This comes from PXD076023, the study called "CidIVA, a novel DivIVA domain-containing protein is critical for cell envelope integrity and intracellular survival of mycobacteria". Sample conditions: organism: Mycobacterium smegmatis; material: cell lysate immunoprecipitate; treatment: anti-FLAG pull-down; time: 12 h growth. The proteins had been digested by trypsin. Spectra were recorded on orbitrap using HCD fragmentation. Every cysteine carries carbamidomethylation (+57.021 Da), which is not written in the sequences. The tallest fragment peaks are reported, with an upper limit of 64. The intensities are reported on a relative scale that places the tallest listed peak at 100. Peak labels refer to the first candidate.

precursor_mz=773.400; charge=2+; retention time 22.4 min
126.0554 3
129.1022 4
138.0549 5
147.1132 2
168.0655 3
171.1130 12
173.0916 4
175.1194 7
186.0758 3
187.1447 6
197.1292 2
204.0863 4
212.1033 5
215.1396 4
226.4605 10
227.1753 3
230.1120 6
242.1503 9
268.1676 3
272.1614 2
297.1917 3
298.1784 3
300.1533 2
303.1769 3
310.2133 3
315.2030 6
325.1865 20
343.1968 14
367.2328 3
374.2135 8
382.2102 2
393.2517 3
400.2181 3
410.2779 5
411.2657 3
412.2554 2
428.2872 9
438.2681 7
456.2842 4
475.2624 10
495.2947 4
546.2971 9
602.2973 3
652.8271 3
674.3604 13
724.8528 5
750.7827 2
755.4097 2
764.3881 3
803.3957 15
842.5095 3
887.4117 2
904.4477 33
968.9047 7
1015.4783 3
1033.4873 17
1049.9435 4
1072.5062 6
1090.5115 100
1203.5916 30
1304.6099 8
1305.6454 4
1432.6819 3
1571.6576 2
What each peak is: 171.1130 b2; 173.0916 internal-AT; 175.1194 y1; 187.1447 internal-TL-CO; 197.1292 internal-TL-H2O; 212.1033 internal-GAT-H2O; 215.1396 internal-TL; 230.1120 internal-GAT; 242.1503 b3; 272.1614 internal-TLG; 300.1533 internal-LGE; 303.1769 y2; 315.2030 a4; 325.1865 b4-H2O; 343.1968 b4; 374.2135 y3; 428.2872 a5; 438.2681 b5-H2O; 456.2842 b5; 475.2624 y4; 495.2947 b6-H2O; 546.2971 y5; 602.2973 y11++; 652.8271 y12++; 674.3604 y6; 764.3881 p-H2O++; 803.3957 y7; 887.4117 y8-NH3; 904.4477 y8; 1015.4783 y9-H2O; 1033.4873 y9; 1072.5062 y10-H2O; 1090.5115 y10; 1203.5916 y11; 1432.6819 y14
Candidates:
#1 LGATLGETEQATAQR - 0.99
Mods: none; Formula: C63H108N20O25; Calculated mass: 1544.7794 Da; Backbone bonds with an ion: 14 of 14; Residues the ladder does not order: none